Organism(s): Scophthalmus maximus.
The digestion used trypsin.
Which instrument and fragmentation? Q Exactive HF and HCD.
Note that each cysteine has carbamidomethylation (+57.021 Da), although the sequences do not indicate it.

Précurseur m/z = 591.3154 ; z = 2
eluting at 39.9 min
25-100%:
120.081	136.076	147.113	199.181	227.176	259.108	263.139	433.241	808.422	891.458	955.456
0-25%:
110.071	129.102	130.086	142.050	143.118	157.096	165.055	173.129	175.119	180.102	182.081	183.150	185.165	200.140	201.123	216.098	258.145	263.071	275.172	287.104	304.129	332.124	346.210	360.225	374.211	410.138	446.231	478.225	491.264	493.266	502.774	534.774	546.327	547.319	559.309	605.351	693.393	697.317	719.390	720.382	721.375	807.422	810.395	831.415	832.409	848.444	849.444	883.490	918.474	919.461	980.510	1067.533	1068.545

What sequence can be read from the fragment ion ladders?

The precursor has m/z 591.3154 and charge 2+, which gives a neutral mass of 1180.616 Da.

Start at 19.018 (water plus a proton) and follow the y series from the C-terminus:
y1 147.113: +128.095 = K
y2 275.172: +128.059 = Q
y3 346.210: +71.038 = A
y4 433.241: +87.031 = S
y5 546.327: +113.086 = L/I
y6 693.393: +147.066 = F
y7 808.422: +115.029 = D
y8 955.456: +147.034 = M(+15.99)
y9 1068.545: +113.089 = L/I
MH+ minus the last y ion: 113.08 = L/I

b ladder (N-terminus first), start = proton (1.007):
b2 227.176: +226.169 = a mass that would fit L/I + L/I
b3 374.211: +147.035 = M(+15.99)

Peptide: LIM[Oxidation]DFLSAQK | calculated mass: 1180.616 Da. The masses do not tell L from I, so that choice is not read from the ladders.

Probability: 99%
Peak identities: 199.181 is a2, 955.456 is y8, 808.422 is y7, 891.458 is y8-64, 120.081 is immonium F, 227.176 is b2, 147.113 is y1, 433.241 is y4, 129.102 is y1-18, 693.393 is y6, 534.774 is y9^2, 546.327 is y5, 1068.545 is y9, 201.123 is LS internal, 258.145 is y2-17, 263.071 is M[Oxidation]D internal, 130.086 is y1-17, 410.138 is M[Oxidation]DF internal, 502.774 is y9-64^2, 374.211 is b3, 173.129 is LS-28 internal, 346.210 is y3, 275.172 is y2